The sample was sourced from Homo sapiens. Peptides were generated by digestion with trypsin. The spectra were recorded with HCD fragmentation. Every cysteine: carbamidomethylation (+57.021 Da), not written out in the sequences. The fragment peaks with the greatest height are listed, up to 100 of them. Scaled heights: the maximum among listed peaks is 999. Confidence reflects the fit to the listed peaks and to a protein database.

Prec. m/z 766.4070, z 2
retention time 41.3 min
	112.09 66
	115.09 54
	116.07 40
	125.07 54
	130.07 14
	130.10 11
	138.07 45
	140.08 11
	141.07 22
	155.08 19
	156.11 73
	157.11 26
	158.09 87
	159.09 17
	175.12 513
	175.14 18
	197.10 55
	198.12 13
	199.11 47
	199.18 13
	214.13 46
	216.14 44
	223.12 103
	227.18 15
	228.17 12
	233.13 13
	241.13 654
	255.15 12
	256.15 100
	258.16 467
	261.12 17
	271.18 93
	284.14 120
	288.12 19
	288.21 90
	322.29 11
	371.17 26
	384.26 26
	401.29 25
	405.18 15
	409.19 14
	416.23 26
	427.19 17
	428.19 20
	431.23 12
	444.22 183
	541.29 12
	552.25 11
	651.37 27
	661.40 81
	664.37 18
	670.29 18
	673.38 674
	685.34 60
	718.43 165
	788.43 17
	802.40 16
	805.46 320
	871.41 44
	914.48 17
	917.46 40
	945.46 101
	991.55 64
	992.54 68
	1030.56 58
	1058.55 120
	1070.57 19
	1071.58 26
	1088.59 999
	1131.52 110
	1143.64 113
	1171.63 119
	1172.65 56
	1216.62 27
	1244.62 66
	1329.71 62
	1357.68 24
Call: ADTRPWSGPYILR
ID confidence: very high
Monoisotopic mass: 1530.7943 Da
Precursor error: +3.4 ppm
Matched intensity: 70%
Bonds covered: 10 of 12
Organism: Homo sapiens
Annotated peaks: [(112.09, "Imm-R-17"), (155.08, "int. GP"), (157.11, "y1-18"), (158.09, "y1-17"), (159.09, "Imm-W"), (175.12, "y1"), (199.18, "int. IL-28"), (227.18, "int. IL"), (233.13, "int. PY-28"), (256.15, "int. PW-28"), (258.16, "int. TR"), (261.12, "int. PY"), (271.18, "y2-17"), (284.14, "int. PW"), (288.12, "b3"), (288.21, "y2"), (371.17, "int. PWS"), (384.26, "y3-17"), (401.29, "y3"), (405.18, "int. SGPY"), (416.23, "a4"), (427.19, "b4-17"), (428.19, "int. PWSG"), (431.23, "int. GPYI"), (444.22, "b4"), (541.29, "int. TRPW"), (661.40, "y5"), (664.37, "y11-18^2+"), (673.38, "y11^2+"), (718.43, "y6"), (788.43, "y7-17"), (805.46, "y7"), (871.41, "b8"), (991.55, "y8"), (992.54, "y8 isotope"), (1070.57, "y9-18"), (1071.58, "y9-17"), (1088.59, "y9"), (1131.52, "b10"), (1216.62, "a11"), (1244.62, "b11"), (1329.71, "a12"), (1357.68, "b12")]